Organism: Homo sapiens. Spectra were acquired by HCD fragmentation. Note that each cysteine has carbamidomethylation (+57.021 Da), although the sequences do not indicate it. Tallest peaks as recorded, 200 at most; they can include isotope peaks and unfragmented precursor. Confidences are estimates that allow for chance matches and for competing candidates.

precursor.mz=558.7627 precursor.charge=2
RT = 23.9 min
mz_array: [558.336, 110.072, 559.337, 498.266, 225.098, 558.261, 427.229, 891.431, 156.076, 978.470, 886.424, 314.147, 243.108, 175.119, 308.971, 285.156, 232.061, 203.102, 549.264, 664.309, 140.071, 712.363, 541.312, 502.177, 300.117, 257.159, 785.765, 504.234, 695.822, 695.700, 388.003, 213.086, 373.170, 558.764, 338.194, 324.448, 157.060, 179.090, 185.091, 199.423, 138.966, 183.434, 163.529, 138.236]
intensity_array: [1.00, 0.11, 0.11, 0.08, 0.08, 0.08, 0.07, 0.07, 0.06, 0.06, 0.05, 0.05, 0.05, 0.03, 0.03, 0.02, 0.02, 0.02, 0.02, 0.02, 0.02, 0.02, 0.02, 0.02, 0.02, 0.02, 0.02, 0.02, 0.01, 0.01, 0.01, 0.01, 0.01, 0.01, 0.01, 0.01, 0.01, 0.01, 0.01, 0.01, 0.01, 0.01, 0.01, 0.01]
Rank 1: ETSSDVALASH
How sure: 99%
Formula: C45H73N13O20
Monoisotopic mass: 1115.5095 Da
Mass error: +1.2 ppm
Share of listed intensity explained: 29%
Backbone bonds with an ion: 7 of 10
From protein: DNA fragmentation factor subunit alpha (DFFA, O00273)
Position in protein: 230-240
Taxon: Homo sapiens
Fragment annotation: immonium H = 110.072 | y1 = 156.076 | a2 = 203.102 | b2-H2O = 213.086 | y2-H2O = 225.098 | y2 = 243.108 | b3-H2O = 300.117 | y3 = 314.147 | internal SDVA = 373.170 | y4 = 427.229 | y5 = 498.266 | b5-H2O = 502.177 | prec^2 = 558.764 | y7 = 712.363 | y9 = 886.424